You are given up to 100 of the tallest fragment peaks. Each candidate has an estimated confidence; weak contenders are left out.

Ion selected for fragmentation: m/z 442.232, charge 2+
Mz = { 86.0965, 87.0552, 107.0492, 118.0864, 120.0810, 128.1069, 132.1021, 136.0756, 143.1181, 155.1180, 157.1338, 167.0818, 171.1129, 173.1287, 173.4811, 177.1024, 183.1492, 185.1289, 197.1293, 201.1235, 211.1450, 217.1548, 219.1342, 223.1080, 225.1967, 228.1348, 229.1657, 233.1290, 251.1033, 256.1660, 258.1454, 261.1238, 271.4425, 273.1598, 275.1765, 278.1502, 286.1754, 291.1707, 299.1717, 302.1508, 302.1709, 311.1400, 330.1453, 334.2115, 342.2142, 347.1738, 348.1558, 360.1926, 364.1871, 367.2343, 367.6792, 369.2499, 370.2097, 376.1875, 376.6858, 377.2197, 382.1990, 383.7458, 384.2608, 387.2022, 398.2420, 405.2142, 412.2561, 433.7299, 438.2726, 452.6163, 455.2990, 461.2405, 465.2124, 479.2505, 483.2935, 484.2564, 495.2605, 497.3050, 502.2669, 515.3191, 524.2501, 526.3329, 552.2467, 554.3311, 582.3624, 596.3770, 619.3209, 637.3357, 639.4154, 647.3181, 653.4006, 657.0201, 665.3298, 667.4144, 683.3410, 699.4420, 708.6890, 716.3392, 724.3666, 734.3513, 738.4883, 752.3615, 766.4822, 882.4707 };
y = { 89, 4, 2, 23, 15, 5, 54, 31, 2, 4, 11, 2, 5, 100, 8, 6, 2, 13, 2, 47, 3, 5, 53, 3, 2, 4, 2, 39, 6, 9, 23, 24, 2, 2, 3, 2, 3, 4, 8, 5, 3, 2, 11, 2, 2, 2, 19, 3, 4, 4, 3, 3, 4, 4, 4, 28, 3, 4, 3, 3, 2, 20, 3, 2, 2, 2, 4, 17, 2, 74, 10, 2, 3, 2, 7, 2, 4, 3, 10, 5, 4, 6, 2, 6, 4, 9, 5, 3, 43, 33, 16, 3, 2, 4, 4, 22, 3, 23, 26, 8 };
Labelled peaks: 132.1021 = y1 +L | 219.1342 = y2 +S | 382.1990 = y3 +Y | 479.2505 = y4 +P | 683.3410 = y6 +GF | 201.1235 = b2 +SI | 258.1454 = b3 +G | 405.2142 = b4 +F | 502.2669 = b5 +P | 665.3298 = b6 +Y | 752.3615 = b7 +S | 364.1871 = y3-H2O | 461.2405 = y4-H2O | 387.2022 = b4-H2O | 484.2564 = b5-H2O | 647.3181 = b6-H2O | 734.3513 = b7-H2O | 173.1287 = a2 | 377.2197 = a4 | 637.3357 = a6 | 724.3666 = a7 | 143.1181 = internal IG-CO | 171.1129 = internal IG | 223.1080 = internal YS-CO | 233.1290 = internal PY-CO | 251.1033 = internal YS | 261.1238 = internal PY | 302.1508 = internal GFP | 330.1453 = internal PYS-H2O | 348.1558 = internal PYS | 465.2124 = internal GFPY | 86.0965 = L/I immonium | 120.0810 = F immonium | 136.0756 = Y immonium
Best hit: SIGFPYSL (very high, 99%)
Modifications: none | Formula: C43H62N8O12 | Monoisotopic mass: 882.4487 Da | Intensity explained: 71% | Cleavages seen: 6 of 7 | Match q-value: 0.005

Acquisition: Sample source (organism): Homo sapiens. Sample conditions: run type: fraction series; strain: SK-N-MC expressing HLA-A*02:01; material: cells; health: Ewing sarcoma; treatment: untreated; extract: HLA class I peptides (bb7.2 immunoprecipitation); fraction: 1. Undigested sample; no protease applied. The peptides were measured on Orbitrap Fusion.